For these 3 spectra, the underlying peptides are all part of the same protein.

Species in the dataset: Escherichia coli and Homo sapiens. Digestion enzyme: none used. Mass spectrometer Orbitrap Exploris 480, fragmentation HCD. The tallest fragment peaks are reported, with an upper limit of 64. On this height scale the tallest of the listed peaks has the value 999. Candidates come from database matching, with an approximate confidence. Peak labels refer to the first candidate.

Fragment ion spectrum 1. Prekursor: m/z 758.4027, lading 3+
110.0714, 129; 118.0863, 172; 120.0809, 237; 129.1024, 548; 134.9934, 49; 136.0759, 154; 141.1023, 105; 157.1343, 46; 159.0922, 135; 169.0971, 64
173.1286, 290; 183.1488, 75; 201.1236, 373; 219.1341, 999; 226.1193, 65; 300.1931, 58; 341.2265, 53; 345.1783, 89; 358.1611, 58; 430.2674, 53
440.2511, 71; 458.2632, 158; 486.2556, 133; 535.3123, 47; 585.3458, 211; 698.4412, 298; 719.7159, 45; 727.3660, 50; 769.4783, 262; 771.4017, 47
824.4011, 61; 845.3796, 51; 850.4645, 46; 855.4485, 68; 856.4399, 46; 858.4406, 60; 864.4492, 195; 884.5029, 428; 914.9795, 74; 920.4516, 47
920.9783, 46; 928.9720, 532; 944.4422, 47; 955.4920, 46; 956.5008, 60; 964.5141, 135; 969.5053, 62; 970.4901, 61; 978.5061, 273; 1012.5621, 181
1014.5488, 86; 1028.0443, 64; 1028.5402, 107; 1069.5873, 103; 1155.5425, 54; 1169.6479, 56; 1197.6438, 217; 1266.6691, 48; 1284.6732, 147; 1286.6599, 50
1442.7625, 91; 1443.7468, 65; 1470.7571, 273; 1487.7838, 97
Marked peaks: 118.0863: y_1, 219.1341: y_2, 341.2265: b_3, 698.4412: b_6, 769.4783: b_7, 884.5029: b_8, 1012.5621: b_9, 1069.5873: b_10, 1197.6438: b_11, 1284.6732: b_12, 1470.7571: b_13, 864.4492: b_15(2+), 928.9720: b_16(2+), 978.5061: b_17(2+), 1028.0443: b_18(2+), 201.1236: y_2-H2O, 300.1931: y_3-H2O, 1266.6691: b_12-H2O, 727.3660: b_13-NH3(2+), 855.4485: b_15-H2O(2+), 920.4516: b_16-NH3(2+), 969.5053: b_17-H2O(2+), 157.1343: a_2, 1169.6479: a_11, 1442.7625: a_13, 358.1611: int. EEV, 486.2556: int. KEEV, 159.0922: imm. W, 1028.5402: b_18(2+) M+1
Hits:
1. ALRMLLADQGQSWKEEVVTV 0.99

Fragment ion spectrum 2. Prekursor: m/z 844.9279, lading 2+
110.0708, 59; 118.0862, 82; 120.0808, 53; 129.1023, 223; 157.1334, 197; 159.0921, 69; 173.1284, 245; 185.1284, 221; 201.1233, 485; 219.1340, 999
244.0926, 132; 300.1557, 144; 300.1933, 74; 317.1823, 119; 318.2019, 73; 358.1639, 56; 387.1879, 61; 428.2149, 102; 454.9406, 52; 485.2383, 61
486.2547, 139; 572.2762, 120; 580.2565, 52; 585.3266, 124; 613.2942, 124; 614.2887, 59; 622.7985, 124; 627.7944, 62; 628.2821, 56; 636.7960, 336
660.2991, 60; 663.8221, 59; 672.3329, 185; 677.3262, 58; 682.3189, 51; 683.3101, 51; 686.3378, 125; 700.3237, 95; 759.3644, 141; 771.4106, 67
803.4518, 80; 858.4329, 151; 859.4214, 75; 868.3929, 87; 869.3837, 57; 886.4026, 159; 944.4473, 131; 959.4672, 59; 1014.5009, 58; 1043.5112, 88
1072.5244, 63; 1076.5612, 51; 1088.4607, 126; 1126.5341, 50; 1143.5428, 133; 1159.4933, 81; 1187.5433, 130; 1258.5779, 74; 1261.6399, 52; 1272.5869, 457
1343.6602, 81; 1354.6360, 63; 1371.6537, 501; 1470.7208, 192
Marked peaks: 118.0862: y_1, 219.1340: y_2, 318.2019: y_3, 803.4518: y_7, 1076.5612: y_9, 1261.6399: y_11, 185.1284: b_2, 300.1557: b_3, 428.2149: b_4, 485.2383: b_5, 613.2942: b_6, 700.3237: b_7, 886.4026: b_8, 1014.5009: b_9, 1143.5428: b_10, 572.2762: b_10(2+), 1272.5869: b_11, 636.7960: b_11(2+), 1371.6537: b_12, 1470.7208: b_13, 201.1233: y_2-H2O, 300.1933: y_3-H2O, 682.3189: b_7-H2O, 868.3929: b_8-H2O, 869.3837: b_8-NH3, 627.7944: b_11-H2O(2+), 628.2821: b_11-NH3(2+), 1354.6360: b_12-NH3, 677.3262: b_12-H2O(2+), 157.1334: a_2, 672.3329: a_7, 1343.6602: a_12, 244.0926: int. DQ, 358.1639: int. EEV, 387.1879: int. KEE, 486.2547: int. KEEV, 159.0921: imm. W
Hits:
1. LADQGQSWKEEVVTV 0.99

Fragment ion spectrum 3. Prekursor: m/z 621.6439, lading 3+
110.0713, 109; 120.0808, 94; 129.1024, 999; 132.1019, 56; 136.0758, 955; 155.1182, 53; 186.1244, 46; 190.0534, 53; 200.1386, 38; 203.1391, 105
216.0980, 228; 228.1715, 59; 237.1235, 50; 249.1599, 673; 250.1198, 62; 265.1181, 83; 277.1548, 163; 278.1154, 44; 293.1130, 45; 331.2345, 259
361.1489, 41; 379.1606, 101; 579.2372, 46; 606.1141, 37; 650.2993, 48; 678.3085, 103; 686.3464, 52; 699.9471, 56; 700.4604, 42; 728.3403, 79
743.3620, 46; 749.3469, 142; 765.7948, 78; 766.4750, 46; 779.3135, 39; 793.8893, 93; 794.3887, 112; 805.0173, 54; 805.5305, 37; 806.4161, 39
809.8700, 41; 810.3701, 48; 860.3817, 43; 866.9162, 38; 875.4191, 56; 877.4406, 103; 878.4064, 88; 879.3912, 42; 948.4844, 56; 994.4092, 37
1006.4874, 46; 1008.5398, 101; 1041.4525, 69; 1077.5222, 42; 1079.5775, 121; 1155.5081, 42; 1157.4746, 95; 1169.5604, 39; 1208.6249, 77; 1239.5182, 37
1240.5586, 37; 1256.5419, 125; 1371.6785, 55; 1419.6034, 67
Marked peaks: 132.1019: y_1, 203.1391: y_2, 331.2345: y_3, 1008.5398: y_9, 1079.5775: y_10, 1208.6249: y_11, 1371.6785: y_12, 686.3464: y_12(2+), 743.3620: y_13(2+), 793.8893: y_14(2+), 875.4191: y_15(2+), 277.1548: b_2, 866.9162: y_15-NH3(2+), 249.1599: a_2, 186.1244: int. GK, 200.1386: int. KA, 216.0980: int. TN, 228.1715: int. VK, 237.1235: int. YT-CO, 250.1198: int. NY-CO, 265.1181: int. YT, 278.1154: int. NY, 293.1130: int. YE, 361.1489: int. YTN-H2O, 379.1606: int. YTN, 136.0758: imm. Y, 794.3887: y_14(2+) M+1
Hits:
1. IYTNYEAGKDDYVKAL 0.99

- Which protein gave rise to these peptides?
  Glutathione S-transferase P (GSTP1, P09211, Homo sapiens).

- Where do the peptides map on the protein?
  ALRMLLADQGQSWKEEVVTV (17-36), LADQGQSWKEEVVTV (22-36), IYTNYEAGKDDYVKAL (108-123).

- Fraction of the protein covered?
  17% of the protein: 36 of 210 residues.